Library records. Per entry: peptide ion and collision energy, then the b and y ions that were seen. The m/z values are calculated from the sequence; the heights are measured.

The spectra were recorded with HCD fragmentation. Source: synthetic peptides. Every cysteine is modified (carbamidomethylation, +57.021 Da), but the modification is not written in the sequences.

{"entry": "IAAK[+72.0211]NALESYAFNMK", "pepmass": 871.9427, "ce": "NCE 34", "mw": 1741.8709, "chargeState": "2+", "ms2": [[147.113, 58.5, "y1"], [185.128, 23.3, "b2"], [278.153, 34.0, "y2"], [392.196, 75.1, "y3"], [539.265, 78.3, "y4"], [570.325, 5.6, "b5"], [610.302, 74.7, "y5"], [773.365, 42.7, "y6"], [860.397, 72.8, "y7"], [989.440, 96.2, "y8"], [1102.524, 100.0, "y9"], [1173.561, 75.6, "y10"], [1287.604, 94.2, "y11"], [1487.720, 15.2, "y12"], [1558.757, 8.7, "y13"]]}

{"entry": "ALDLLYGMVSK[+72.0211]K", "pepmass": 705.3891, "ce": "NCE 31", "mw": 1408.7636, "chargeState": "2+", "ms2": [[147.113, 38.5, "y1"], [185.128, 35.0, "b2"], [300.155, 100.0, "b3"], [347.229, 14.6, "y2"], [413.239, 42.4, "b4"], [434.261, 43.2, "y3"], [526.324, 5.6, "b5"], [533.329, 12.1, "y4"], [664.370, 18.9, "y5"], [721.391, 57.0, "y6"], [746.408, 3.2, "b7"], [877.449, 3.2, "b8"], [884.455, 93.5, "y7"], [997.539, 39.0, "y8"], [1063.549, 1.3, "b10"], [1110.623, 1.1, "y9"], [1225.650, 3.6, "y10"]]}

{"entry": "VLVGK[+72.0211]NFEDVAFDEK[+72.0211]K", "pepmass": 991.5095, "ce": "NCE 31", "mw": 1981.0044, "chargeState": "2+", "ms2": [[147.113, 16.2, "y1"], [213.160, 100.0, "b2"], [312.228, 16.0, "b3"], [347.229, 37.0, "y2"], [369.250, 5.7, "b4"], [476.271, 19.3, "y3"], [512.253, 3.7, "y8²⁺"], [569.366, 5.3, "b5"], [587.311, 1.0, "b10²⁺"], [591.298, 19.5, "y4"], [683.409, 8.1, "b6"], [738.367, 27.5, "y5"], [807.388, 10.6, "y12²⁺"], [809.404, 51.1, "y6"], [830.477, 1.7, "b7"], [885.433, 0.8, "y14²⁺"], [908.472, 12.5, "y7"], [918.457, 1.0, "b15²⁺"], [1023.499, 19.2, "y8"], [1074.547, 2.7, "b9"], [1152.542, 19.6, "y9"], [1173.615, 0.9, "b10"], [1244.652, 0.5, "b11"], [1299.610, 15.9, "y10"], [1413.653, 27.8, "y11"], [1613.769, 6.0, "y12"], [1670.791, 22.0, "y13"]]}

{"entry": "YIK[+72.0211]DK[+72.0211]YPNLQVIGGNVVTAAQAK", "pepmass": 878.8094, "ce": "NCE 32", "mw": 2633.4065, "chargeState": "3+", "ms2": [[147.113, 11.7, "y1"], [218.150, 16.3, "y2"], [277.155, 17.4, "b2"], [346.208, 15.9, "y3"], [396.711, 0.3, "b5²⁺"], [417.246, 27.2, "y4"], [477.271, 30.2, "b3"], [488.283, 32.6, "y5"], [526.769, 1.5, "b7²⁺"], [564.822, 1.6, "y12²⁺"], [583.790, 10.4, "b8²⁺"], [589.330, 45.8, "y6"], [592.298, 22.5, "b4"], [614.356, 0.6, "y13²⁺"], [640.332, 48.9, "b9²⁺"], [678.386, 0.9, "y14²⁺"], [688.399, 52.4, "y7"], [704.361, 5.8, "b10²⁺"], [753.896, 8.2, "b11²⁺"], [787.467, 13.0, "y8"], [792.414, 34.4, "b5"], [810.438, 2.2, "b12²⁺"], [840.476, 7.1, "y17²⁺"], [901.510, 12.1, "y9"], [922.007, 1.1, "y18²⁺"], [924.481, 0.6, "b15²⁺"], [955.477, 62.1, "b6"], [958.532, 29.3, "y10"], [974.015, 0.7, "b16²⁺"], [1015.553, 100.0, "y11"], [1023.549, 0.2, "b17²⁺"], [1052.530, 1.6, "b7"], [1079.579, 1.3, "y20²⁺"], [1109.591, 0.1, "b19²⁺"], [1128.637, 67.1, "y12"], [1145.110, 0.2, "b20²⁺"], [1166.573, 12.6, "b8"], [1179.637, 0.3, "y21²⁺"], [1209.139, 1.3, "b21²⁺"], [1227.706, 24.0, "y13"], [1244.658, 2.5, "b22²⁺"], [1279.657, 9.1, "b9"], [1355.764, 7.2, "y14"], [1407.715, 7.1, "b10"], [1468.848, 1.1, "y15"], [1506.784, 1.3, "b11"], [1619.868, 0.9, "b12"], [1676.889, 0.4, "b13"], [1679.944, 1.3, "y17"]]}

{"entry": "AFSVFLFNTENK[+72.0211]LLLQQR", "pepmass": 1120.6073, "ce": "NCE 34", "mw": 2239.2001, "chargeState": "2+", "ms2": [[175.119, 100.0, "y1"], [219.113, 32.6, "b2"], [303.178, 26.4, "y2"], [306.145, 45.8, "b3"], [431.236, 47.3, "y3"], [544.320, 41.0, "y4"], [657.404, 31.6, "y5"], [770.488, 22.9, "y6"], [1428.781, 45.5, "y11"], [1575.849, 29.7, "y12"]]}

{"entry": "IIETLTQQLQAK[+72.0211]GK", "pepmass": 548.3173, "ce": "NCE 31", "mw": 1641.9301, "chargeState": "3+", "ms2": [[147.113, 25.5, "y1"], [204.134, 59.8, "y2"], [227.175, 83.9, "b2"], [302.177, 15.2, "y5²⁺"], [356.218, 19.8, "b3"], [358.719, 4.6, "y6²⁺"], [404.250, 63.3, "y3"], [422.748, 4.0, "y7²⁺"], [457.266, 32.3, "b4"], [475.287, 93.1, "y4"], [486.777, 1.2, "y8²⁺"], [570.350, 19.5, "b5"], [603.346, 100.0, "y5"], [644.367, 1.9, "y11²⁺"], [671.397, 6.0, "b6"], [708.888, 1.3, "y12²⁺"], [716.430, 71.4, "y6"], [720.409, 0.8, "b12²⁺"], [748.920, 2.2, "b13²⁺"], [765.430, 1.1, "y13²⁺"], [799.456, 8.4, "b7"], [844.489, 32.7, "y7"], [927.515, 9.1, "b8"], [972.547, 8.0, "y8"], [1040.599, 2.2, "b9"], [1073.595, 16.0, "y9"], [1168.657, 0.4, "b10"], [1239.694, 0.6, "b11"]]}